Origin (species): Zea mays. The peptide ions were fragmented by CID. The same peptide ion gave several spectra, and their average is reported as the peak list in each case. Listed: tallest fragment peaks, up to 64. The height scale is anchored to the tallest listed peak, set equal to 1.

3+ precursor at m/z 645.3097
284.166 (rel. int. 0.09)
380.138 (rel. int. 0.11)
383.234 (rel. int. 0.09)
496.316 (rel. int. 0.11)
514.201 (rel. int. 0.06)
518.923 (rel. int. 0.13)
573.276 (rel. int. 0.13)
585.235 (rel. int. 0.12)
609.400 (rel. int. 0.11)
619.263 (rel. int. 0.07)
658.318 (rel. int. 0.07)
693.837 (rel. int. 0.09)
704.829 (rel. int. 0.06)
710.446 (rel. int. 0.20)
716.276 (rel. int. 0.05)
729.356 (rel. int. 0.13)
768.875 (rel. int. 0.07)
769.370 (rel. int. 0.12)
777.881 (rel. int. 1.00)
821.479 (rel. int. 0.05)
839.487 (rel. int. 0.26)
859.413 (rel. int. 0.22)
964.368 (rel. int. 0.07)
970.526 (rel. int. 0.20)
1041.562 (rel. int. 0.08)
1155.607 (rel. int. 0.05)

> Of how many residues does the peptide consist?
The peptide is 17 residues long.

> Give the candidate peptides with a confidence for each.
TDYPAAC[+57.0215]NAMETLLVHK, confident, 99%

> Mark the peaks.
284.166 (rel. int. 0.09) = y2
380.138 (rel. int. 0.11) = b3
383.234 (rel. int. 0.09) = y3
496.316 (rel. int. 0.11) = y4
514.201 (rel. int. 0.06) = int PAAC[+57.0215]N
518.923 (rel. int. 0.13) = y14+++
573.276 (rel. int. 0.13) = y15+++
585.235 (rel. int. 0.12) = int PAAC[+57.0215]NA
609.400 (rel. int. 0.11) = y5
619.263 (rel. int. 0.07) = b6
658.318 (rel. int. 0.07) = y11++
693.837 (rel. int. 0.09) = y12++
704.829 (rel. int. 0.06) = none
710.446 (rel. int. 0.20) = y6
716.276 (rel. int. 0.05) = none
729.356 (rel. int. 0.13) = y13++
768.875 (rel. int. 0.07) = y14-H2O++
769.370 (rel. int. 0.12) = y14-NH3++
777.881 (rel. int. 1.00) = y14++
821.479 (rel. int. 0.05) = y7-H2O
839.487 (rel. int. 0.26) = y7
859.413 (rel. int. 0.22) = y15++
964.368 (rel. int. 0.07) = b9
970.526 (rel. int. 0.20) = y8
1041.562 (rel. int. 0.08) = y9
1155.607 (rel. int. 0.05) = y10